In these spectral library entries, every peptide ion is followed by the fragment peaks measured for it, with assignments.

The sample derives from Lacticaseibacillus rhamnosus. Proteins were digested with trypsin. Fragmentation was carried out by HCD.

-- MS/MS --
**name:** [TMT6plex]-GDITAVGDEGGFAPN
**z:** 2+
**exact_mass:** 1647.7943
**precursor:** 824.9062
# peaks
• 1671.273 — 76
• 1419.693 — 141 [b_13]
• 1353.512 — 77
• 1349.665 — 99
• 1348.645 — 135 [b_12]
• 1325.578 — 140
• 1320.670 — 145
• 1201.590 — 252 [b_11]
• 1158.690 — 71
• 1087.544 — 92 [b_9]
• 983.569 — 57
• 958.501 — 121 [b_8]
• 845.358 — 72
• 843.474 — 64 [b_7]
• 823.237 — 80
• 786.456 — 224 [b_6]
• 767.892 — 309
• 767.799 — 101
• 767.669 — 90
• 761.409 — 197
• 691.400 — 81
• 687.388 — 139 [b_5]
• 616.350 — 150 [b_4]
• 549.816 — 65
• 526.880 — 60
• 515.300 — 62 [b_3]
• 498.246 — 64
• 491.528 — 71
• 491.447 — 218
• 491.399 — 105
• 490.395 — 56
• 487.310 — 168 [a_3]
• 477.232 — 77
• 473.328 — 163
• 412.424 — 59
• 402.217 — 66 [b_2]
• 341.275 — 64
• 331.409 — 97
• 301.151 — 117 [y_3]
• 250.760 — 128
• 250.727 — 133
• 248.623 — 78
• 230.170 — 155 [tag ion]
• 230.114 — 999 [y_2]
• 228.898 — 103
• 228.885 — 147
• 213.087 — 97 [y_2-NH3]
• 200.425 — 66
• 195.266 — 59
• 191.984 — 104
• 191.963 — 114
• 191.953 — 83
• 190.354 — 68
• 151.673 — 113
• 151.663 — 67
• 151.655 — 90
• 150.559 — 85
• 133.061 — 107 [y_1]
• 122.871 — 105
• 122.861 — 101
• 122.854 — 83
• 122.832 — 65
• 120.081 — 169 [F immonium]
Certainty: 99%

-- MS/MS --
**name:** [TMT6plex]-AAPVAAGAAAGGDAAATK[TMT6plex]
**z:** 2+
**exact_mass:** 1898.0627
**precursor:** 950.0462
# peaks
• 1741.949 — 523
• 1740.930 — 168
• 1598.863 — 99 [y_17]
• 1527.835 — 505 [y_16]
• 1419.119 — 78
• 1411.389 — 80
• 1353.735 — 78
• 1351.725 — 77 [b_15]
• 1331.712 — 230 [y_14]
• 1325.490 — 136
• 1260.678 — 266 [y_13]
• 1209.646 — 281 [b_13]
• 1189.637 — 404 [y_12]
• 1132.616 — 140 [y_11]
• 1061.581 — 245 [y_10]
• 990.542 — 159 [y_9]
• 980.581 — 133 [b_10]
• 941.030 — 180 [p-H2O++]
• 919.508 — 299 [y_8]
• 909.536 — 105 [b_9]
• 838.499 — 148 [b_8]
• 835.465 — 71
• 767.714 — 92
• 767.622 — 273
• 767.469 — 85 [b_7]
• 764.421 — 75 [y_16++]
• 761.513 — 66
• 761.430 — 201
• 710.440 — 195 [b_6]
• 690.435 — 424 [y_5]
• 639.404 — 287 [b_5]
• 619.395 — 70 [y_4]
• 576.358 — 69
• 568.365 — 248 [b_4]
• 548.359 — 177 [y_3]
• 540.371 — 127 [a_4]
• 504.467 — 67
• 491.300 — 249
• 487.421 — 68
• 487.326 — 209
• 477.324 — 196 [y_2]
• 376.275 — 262 [y_1]
• 372.244 — 999 [b_2]
• 344.250 — 201 [a_2]
• 301.207 — 508 [b_1]
• 273.213 — 126 [a_1]
• 250.700 — 91
• 250.667 — 145
• 230.171 — 362 [tag ion]
• 228.886 — 270
• 191.941 — 90
• 191.919 — 118
• 191.909 — 100
• 191.892 — 72
• 191.863 — 71
• 190.361 — 69
• 151.657 — 72
• 151.648 — 94
• 151.634 — 92
• 150.409 — 71
• 122.834 — 108
• 122.824 — 83
• 122.811 — 78
• 112.821 — 66
Certainty: 99%

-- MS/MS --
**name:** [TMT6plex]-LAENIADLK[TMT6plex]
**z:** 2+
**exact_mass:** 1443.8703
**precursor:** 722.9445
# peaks
• 1411.333 — 32
• 1353.495 — 31
• 1325.459 — 83
• 1289.729 — 56
• 1287.753 — 999
• 1286.754 — 397
• 1269.733 — 91
• 1215.706 — 127
• 1161.101 — 39
• 1102.635 — 309 [y_8]
• 1087.630 — 44
• 1069.606 — 120 [b_8]
• 1031.591 — 162 [y_7]
• 956.525 — 673 [b_7]
• 902.553 — 146 [y_6]
• 841.498 — 87 [b_6]
• 788.509 — 103 [y_5]
• 770.462 — 231 [b_5]
• 767.770 — 34
• 767.701 — 76
• 767.591 — 78
• 761.366 — 84
• 742.466 — 92 [a_5]
• 740.451 — 82
• 714.432 — 261 [p-NH3++]
• 713.937 — 139 [p-H2O++]
• 705.379 — 58
• 675.424 — 264 [y_4]
• 657.377 — 311 [b_4]
• 629.383 — 38 [a_4]
• 606.309 — 52
• 604.387 — 171 [y_3]
• 543.333 — 241 [b_3]
• 515.338 — 58 [a_3]
• 491.324 — 59
• 491.270 — 50
• 489.360 — 884 [y_2]
• 487.270 — 74
• 477.150 — 30
• 414.292 — 216 [b_2]
• 386.296 — 37 [a_2]
• 376.276 — 374 [y_1]
• 345.198 — 38
• 343.254 — 417 [b_1]
• 331.357 — 34
• 315.259 — 195 [a_1]
• 250.682 — 58
• 250.664 — 51
• 248.614 — 40
• 230.170 — 776 [tag ion]
• 229.166 — 42
• 228.889 — 109
• 191.926 — 56
• 191.914 — 65
• 190.344 — 46
• 188.160 — 52
• 176.159 — 80
• 175.156 — 51
• 150.413 — 31
• 150.394 — 50
• 150.268 — 32
• 143.085 — 45
• 122.830 — 31
• 122.823 — 45
Certainty: 99%